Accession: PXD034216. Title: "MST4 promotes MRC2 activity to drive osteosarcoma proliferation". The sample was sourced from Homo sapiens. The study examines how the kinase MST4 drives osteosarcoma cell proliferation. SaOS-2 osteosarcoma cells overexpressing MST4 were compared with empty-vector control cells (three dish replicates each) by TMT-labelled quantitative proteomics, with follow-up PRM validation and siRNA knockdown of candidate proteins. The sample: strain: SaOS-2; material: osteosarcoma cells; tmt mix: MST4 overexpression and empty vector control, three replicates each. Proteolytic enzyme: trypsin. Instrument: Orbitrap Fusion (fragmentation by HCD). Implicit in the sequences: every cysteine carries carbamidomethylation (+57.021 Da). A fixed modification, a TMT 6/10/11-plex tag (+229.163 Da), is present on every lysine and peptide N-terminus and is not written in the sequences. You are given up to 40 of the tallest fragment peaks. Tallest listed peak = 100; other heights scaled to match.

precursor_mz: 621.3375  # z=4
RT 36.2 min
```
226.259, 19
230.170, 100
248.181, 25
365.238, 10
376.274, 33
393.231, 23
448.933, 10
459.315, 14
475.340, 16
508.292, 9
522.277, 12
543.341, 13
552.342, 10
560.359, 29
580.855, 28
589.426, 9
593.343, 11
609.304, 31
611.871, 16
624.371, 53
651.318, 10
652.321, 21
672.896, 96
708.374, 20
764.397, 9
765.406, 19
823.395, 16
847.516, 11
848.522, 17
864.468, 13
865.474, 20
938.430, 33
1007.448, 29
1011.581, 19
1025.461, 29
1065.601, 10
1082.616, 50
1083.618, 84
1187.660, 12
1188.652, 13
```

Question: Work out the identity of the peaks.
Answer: 376.274: y1+ +K; 560.359: y3+ +PS; 459.315: y4++ +K; 552.342: y6++ +GE; 580.855: y7++ +G; 624.371: y8++ +S; 672.896: y9++ +P; 448.933: y9+++; 393.231: b1+ +Y; 609.304: b3+ +SE; 708.374: b4+ +V; 823.395: b5+ +D; 938.430: b6+ +D; 1025.461: b7+ +S; 1007.448: b7-H2O+; 365.238: a1+; 230.170: intact tag

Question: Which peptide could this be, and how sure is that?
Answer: YSEVDDSLPSGGEKPSK 99%

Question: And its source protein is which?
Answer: CTD small phosphatase-like protein 2 (CTDSPL2, Q05D32), residues 27 to 43.

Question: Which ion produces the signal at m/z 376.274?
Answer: m/z 376.274 corresponds to y1+, i.e. the last residue (K), charge 1+.

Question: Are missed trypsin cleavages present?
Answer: No.